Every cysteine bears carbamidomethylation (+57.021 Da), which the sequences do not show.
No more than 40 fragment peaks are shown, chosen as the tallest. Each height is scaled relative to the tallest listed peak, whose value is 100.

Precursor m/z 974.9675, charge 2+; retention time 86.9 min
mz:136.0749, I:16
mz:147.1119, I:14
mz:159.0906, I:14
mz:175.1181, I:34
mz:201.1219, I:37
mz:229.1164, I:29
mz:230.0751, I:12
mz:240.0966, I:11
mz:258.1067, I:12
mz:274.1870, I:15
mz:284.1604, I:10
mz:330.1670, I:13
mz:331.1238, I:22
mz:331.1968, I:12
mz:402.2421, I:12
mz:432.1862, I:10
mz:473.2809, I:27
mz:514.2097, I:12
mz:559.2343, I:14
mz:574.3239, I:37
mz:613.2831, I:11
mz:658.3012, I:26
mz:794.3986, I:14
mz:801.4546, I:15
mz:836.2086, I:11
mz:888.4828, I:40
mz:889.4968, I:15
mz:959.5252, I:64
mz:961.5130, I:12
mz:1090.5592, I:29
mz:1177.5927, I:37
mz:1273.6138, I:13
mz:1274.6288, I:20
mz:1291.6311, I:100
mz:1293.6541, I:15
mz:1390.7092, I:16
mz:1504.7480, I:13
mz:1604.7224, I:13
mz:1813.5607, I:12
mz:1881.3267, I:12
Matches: {"DLTDNVNSMASNLTAQVR": 0.99}
Monoisotopic mass: 1947.9320 Da
Intensity explained: 75%
Cleavages seen: 15 of 17
From protein: histidine kinase (NITMOv2_2703, A0A0K2GE31)
Measured neutral mass: 1947.920 Da
Residues whose order the peaks leave open: D1-L2, N12-L13
Interpreted peaks:
- y12, 1291.6311
- y9, 959.5252
- y8, 888.4828
- y11, 1177.5927
- y5, 574.3239
- a2, 201.1219
- y1, 175.1181
- b2, 229.1164
- y10, 1090.5592
- y4, 473.2809
- b6, 658.3012
- TDN internal, 331.1238
- y12-NH3, 1274.6288
- y13, 1390.7092
- y2, 274.1870
- y7, 801.4546
- b5, 559.2343
- y12-H2O, 1273.6138
- y14, 1504.7480
- b3, 330.1670
- DN internal, 230.0751
- y3, 402.2421
- VNSM internal, 432.1862

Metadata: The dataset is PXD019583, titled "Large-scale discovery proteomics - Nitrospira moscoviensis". organism=Nitrospira moscoviensis. Conditions of this sample: run type: fraction series; strain: M-1; genome: NZ_CP011801.1; material: cells; medium: NOB mineral salts medium with nitrite; setting: membrane bioreactor, steady state; extract: soluble protein fraction, high pH reversed-phase fractionated; fraction: high pH fraction 8. Peptides were generated by digestion with trypsin. Acquisition instrument: Q Exactive.